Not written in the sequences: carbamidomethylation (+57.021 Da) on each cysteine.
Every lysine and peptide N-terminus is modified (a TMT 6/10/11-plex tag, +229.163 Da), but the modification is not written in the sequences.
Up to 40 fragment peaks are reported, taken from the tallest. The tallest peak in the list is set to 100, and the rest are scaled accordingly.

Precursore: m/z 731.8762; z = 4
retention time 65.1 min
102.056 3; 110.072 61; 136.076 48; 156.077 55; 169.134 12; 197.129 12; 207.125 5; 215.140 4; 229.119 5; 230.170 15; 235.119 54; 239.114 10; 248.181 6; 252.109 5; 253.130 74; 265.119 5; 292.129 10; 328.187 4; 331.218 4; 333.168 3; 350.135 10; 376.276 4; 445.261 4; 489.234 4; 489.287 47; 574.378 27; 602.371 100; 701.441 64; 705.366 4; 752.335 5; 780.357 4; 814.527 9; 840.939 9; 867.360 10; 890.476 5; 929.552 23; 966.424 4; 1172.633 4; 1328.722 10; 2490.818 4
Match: TTGIVLDAGDGVTHNVPVYEGYALPH, fairly confident, 90%
PTMs: only the fixed ones; Calculated mass: 2923.4919 Da; Mass error: -5.5 ppm; Explained intensity: 92%; Bonds covered: 12 of 25; Observed mass: 2923.476 Da; Order not fixed by the main ion series: T2-G3, A8-D10, G11-V12, T13-N15, P17-L24
Assigned peaks:
  102.06 imm. E
  110.07 imm. H
  136.08 imm. Y
  156.08 y(1)
  169.13 internal VP-CO
  197.13 internal VP
  229.12 internal LD
  230.17 whole tag
  235.12 y(2)-H2O
  239.11 internal TH
  252.11 internal HN
  253.13 y(2)
  292.13 internal GYA
  328.19 internal VLD
  331.22 b(1)
  350.14 internal YEG
  489.23 internal PVYE
  489.29 b(3)
  574.38 a(4)
  602.37 b(4)
  701.44 b(5)
  814.53 b(6)
  840.94 b(15)²⁺
  890.48 b(16)²⁺
  929.55 b(7)
  1172.63 b(10)
  1328.72 b(12)

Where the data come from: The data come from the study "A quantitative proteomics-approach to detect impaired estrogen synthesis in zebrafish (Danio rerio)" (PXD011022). The sample analysed here came from Danio rerio. Sample details: material: liver; time: 21 days exposure. Protease: trypsin. Measurements were performed with Q Exactive as the instrument.